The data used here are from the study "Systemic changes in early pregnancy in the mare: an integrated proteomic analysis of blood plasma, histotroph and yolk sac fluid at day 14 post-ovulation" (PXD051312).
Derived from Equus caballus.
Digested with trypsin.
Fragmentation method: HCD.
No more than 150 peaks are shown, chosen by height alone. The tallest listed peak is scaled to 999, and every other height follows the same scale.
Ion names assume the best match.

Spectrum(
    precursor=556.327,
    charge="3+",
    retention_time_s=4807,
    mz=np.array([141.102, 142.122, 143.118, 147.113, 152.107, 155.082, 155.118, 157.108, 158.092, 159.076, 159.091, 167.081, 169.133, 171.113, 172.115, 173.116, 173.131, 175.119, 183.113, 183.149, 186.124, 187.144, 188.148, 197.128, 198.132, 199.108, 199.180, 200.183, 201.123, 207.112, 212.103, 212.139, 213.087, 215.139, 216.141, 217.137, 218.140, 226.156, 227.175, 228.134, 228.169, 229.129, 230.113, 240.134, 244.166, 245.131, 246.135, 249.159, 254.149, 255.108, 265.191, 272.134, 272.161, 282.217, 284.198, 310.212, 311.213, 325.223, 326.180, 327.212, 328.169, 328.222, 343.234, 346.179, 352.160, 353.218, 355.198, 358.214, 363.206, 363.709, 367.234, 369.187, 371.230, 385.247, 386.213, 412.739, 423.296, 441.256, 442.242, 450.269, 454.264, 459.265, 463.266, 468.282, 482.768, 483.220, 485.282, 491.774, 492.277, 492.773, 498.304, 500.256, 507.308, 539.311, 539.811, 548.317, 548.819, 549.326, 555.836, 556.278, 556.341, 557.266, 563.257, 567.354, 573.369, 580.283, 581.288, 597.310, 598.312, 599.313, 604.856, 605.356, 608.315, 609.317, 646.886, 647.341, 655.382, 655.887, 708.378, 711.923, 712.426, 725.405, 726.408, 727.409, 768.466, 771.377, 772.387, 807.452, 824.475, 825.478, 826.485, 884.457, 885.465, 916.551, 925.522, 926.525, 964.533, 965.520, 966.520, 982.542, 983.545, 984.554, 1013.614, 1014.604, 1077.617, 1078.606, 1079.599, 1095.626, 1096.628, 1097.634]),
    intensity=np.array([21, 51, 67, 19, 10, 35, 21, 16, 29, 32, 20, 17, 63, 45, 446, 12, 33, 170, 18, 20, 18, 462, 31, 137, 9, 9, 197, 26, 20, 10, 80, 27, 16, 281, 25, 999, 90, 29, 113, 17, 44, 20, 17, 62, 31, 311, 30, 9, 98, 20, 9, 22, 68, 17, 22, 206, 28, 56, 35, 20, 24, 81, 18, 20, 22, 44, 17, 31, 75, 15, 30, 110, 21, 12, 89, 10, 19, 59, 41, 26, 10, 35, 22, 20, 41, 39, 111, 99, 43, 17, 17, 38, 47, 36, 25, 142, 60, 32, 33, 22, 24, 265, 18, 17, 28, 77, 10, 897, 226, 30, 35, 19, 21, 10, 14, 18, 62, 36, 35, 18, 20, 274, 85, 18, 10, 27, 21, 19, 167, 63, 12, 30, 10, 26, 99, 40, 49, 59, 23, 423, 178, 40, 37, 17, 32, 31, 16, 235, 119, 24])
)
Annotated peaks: 175.119 y1 | 386.213 y3 | 500.256 y4 | 597.310 y5 | 725.405 y6 | 363.206 y6^2+ | 824.475 y7 | 412.739 y7^2+ | 925.522 y8 | 463.266 y8^2+ | 982.542 y9 | 491.774 y9^2+ | 1095.626 y10 | 548.317 y10^2+ | 604.856 y11^2+ | 655.382 y12^2+ | 711.923 y13^2+ | 768.466 y14^2+ | 245.131 b2 | 358.214 b3 | 459.265 b4 | 157.108 y1-H2O | 158.092 y1-NH3 | 272.134 y2-NH3 | 369.187 y3-NH3 | 580.283 y5-NH3 | 708.378 y6-NH3 | 807.452 y7-NH3 | 454.264 y8-H2O^2+ | 964.533 y9-H2O | 965.520 y9-NH3 | 482.768 y9-H2O^2+ | 1077.617 y10-H2O | 1078.606 y10-NH3 | 539.311 y10-H2O^2+ | 441.256 b4-H2O | 217.137 a2 | 143.118 internal LG-CO | 159.076 internal GT | 171.113 internal LG | 183.113 internal TV-H2O | 187.144 internal IT-CO | 197.128 internal IT-H2O | 199.180 internal LI-CO | 201.123 internal TV | 212.103 internal PN | 215.139 internal IT | 226.156 internal KP | 227.175 internal LI | 228.169 internal VK | 254.149 internal LGT-H2O | 272.161 internal LGT | 284.198 internal ILG | 310.212 internal LIT-H2O | 325.223 internal VKP | 328.222 internal LIT | 371.230 internal LGTV | 385.247 internal TILG | 188.148 internal IT-CO isotope | 198.132 internal IT-H2O isotope | 200.183 internal LI-CO isotope | 216.141 internal IT isotope | 218.140 a2 isotope | 246.135 b2 isotope | 311.213 internal LIT-H2O isotope | 363.709 y6^2+ isotope | 492.277 y9^2+ isotope | 539.811 y10-H2O^2+ isotope | 548.819 y10^2+ isotope | 549.326 y10^2+ 2nd isotope | 581.288 y5-NH3 isotope | 598.312 y5 isotope | 599.313 y5 2nd isotope | 605.356 y11^2+ isotope | 655.887 y12^2+ isotope | 712.426 y13^2+ isotope | 726.408 y6 isotope | 727.409 y6 2nd isotope | 825.478 y7 isotope | 826.485 y7 2nd isotope | 926.525 y8 isotope | 966.520 y9-NH3 isotope | 983.545 y9 isotope | 984.554 y9 2nd isotope | 1096.628 y10 isotope | 1097.634 y10 2nd isotope
First choice: MLITILGTVKPNPNR
Probability: 99%
Modifications: none
Theoretical neutral mass: 1665.9600 Da
Bond coverage: 13 of 14
Measured neutral mass: 1665.959 Da
Stretches of unproven order: P13-N14